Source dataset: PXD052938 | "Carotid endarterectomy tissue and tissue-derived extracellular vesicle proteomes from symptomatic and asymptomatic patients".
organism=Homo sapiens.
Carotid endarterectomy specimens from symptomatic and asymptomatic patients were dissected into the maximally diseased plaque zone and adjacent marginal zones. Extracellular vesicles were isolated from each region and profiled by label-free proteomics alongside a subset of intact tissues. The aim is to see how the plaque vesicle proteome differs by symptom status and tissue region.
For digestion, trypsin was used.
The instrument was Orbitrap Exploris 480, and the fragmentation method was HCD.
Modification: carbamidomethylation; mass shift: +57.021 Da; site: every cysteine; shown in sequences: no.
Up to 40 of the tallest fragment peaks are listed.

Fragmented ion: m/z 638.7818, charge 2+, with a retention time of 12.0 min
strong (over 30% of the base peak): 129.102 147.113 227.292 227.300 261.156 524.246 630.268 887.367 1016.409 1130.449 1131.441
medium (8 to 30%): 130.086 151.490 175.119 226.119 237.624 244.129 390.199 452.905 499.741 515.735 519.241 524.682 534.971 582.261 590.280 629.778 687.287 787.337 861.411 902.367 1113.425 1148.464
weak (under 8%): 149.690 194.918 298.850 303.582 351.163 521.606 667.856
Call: NDWRDAEENK
Reliability: 99%
Modified residues: none
Theoretical neutral mass: 1275.5480 Da
Error: +0.8 ppm
Bond coverage: 7 of 9
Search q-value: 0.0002
Observed mass: 1275.549 Da
Order taken from the database: N1-D2, R4-D5
Ion assignments: y(1)-H2O (129.102), y(1)-NH3 (130.086), y(1) (147.113), y(2)-NH3 (244.129), y(2) (261.156), y(3) (390.199), y(8)-NH3++ (515.735), y(4) (519.241), y(8)++ (524.246), y(5) (590.280), parent-H2O++ (629.778), parent-NH3++ (630.268), b(5) (687.287), y(7) (861.411), b(7) (887.367), b(8) (1016.409), b(9)-NH3 (1113.425), b(9) (1130.449)